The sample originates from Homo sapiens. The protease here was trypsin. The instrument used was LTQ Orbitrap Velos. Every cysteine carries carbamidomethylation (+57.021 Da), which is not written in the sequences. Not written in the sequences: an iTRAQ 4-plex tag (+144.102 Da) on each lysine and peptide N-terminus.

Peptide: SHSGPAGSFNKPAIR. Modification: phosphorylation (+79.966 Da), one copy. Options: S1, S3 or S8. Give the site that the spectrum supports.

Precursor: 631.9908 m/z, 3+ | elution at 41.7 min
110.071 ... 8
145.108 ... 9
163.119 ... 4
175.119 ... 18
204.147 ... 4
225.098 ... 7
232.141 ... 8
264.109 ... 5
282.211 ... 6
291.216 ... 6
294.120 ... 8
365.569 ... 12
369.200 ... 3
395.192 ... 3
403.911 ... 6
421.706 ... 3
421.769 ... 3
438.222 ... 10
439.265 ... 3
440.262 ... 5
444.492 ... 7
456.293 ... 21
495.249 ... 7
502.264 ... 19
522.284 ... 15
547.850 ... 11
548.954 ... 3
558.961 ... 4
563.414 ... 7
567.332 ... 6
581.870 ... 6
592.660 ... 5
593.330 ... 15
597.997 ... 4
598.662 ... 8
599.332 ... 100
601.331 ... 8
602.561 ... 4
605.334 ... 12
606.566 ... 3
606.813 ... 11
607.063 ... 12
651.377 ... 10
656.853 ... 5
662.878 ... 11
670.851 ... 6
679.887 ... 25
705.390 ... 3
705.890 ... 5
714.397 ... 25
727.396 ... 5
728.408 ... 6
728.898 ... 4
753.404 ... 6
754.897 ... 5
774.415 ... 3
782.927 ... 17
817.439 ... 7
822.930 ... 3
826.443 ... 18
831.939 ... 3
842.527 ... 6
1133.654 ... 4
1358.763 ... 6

Ion evidence (b1 at 232.141 and b2 at 369.200) fits S3, not S1. The modification must be on S3, not on S8, to fit y11 2+ at 651.377, y12 2+ at 679.887 and y12 at 1358.763. So it is S3: SHS[Phospho]GPAGSFNKPAIR.

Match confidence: 99%
Peak labels: 110.07 immonium H; 145.11 cleaved tag; 175.12 y1; 204.15 a1; 232.14 b1; 369.20 b2; 421.77 y6 2+; 438.22 b3-H3PO4; 439.27 y4-NH3; 456.29 y4; 495.25 b4-H3PO4; 567.33 y9 2+; 599.33 precursor-H3PO4 3+; 651.38 y11 2+; 670.85 b11-H3PO4 2+; 679.89 y12 2+; 714.40 y13-H3PO4 2+; 754.90 b13-H3PO4 2+; 782.93 y14-H3PO4 2+; 842.53 y6; 1133.65 y9; 1358.76 y12